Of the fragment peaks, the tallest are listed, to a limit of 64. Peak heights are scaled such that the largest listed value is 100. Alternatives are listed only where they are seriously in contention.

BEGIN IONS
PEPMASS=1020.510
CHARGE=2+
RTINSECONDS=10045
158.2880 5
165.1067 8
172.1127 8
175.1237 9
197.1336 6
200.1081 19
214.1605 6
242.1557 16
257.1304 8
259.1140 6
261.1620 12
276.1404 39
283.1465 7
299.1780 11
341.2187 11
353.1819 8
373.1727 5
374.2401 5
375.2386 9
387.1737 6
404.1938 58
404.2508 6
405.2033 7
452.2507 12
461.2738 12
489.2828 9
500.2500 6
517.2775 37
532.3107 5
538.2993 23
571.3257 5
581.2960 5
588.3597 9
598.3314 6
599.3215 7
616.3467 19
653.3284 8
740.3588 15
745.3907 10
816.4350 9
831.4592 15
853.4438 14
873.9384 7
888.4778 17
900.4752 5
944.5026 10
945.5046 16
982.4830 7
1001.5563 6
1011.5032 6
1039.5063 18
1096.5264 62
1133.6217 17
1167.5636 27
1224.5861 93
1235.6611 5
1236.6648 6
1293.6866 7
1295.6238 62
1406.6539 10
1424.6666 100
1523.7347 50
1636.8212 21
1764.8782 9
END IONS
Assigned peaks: y3+ +SLR at 375.2386 | y4+ +Y at 538.2993 | y5+ +D at 653.3284 | y6+ +S at 740.3588 | y7+ +L at 853.4438 | y8+ +E at 982.4830 | y9+ +G at 1039.5063 | y10+ +G at 1096.5264 | y11+ +A at 1167.5636 | y12+ +G at 1224.5861 | y13+ +A at 1295.6238 | y14+ +E at 1424.6666 | y15+ +V at 1523.7347 | y16+ +L at 1636.8212 | y17+ +Q at 1764.8782 | b3+ +FQQ at 404.1938 | b4+ +L at 517.2775 | b5+ +V at 616.3467 | b6+ +E at 745.3907 | y14-H2O+ at 1406.6539 | y17-H2O++ at 873.9384 | b4-NH3+ at 500.2500 | b5-H2O+ at 598.3314 | b5-NH3+ at 599.3215 | a4+ at 489.2828 | precursor-H2O++ at 1011.5032 | internal-QLV at 341.2187
Peptide candidates:
- FQQLVEAGAGGELSDYSLR, probability 99%
Modified residues: none; Calculated monoisotopic mass: 2038.9960 Da; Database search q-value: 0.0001

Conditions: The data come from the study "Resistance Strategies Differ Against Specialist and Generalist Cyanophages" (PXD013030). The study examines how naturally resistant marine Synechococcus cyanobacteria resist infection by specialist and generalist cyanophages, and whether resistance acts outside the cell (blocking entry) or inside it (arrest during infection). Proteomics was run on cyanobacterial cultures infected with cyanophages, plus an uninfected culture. Sample conditions: organism: Synechococcus; treatment: cyanophage infection. Digested with trypsin. Mass spectrometer Q Exactive, fragmentation HCD.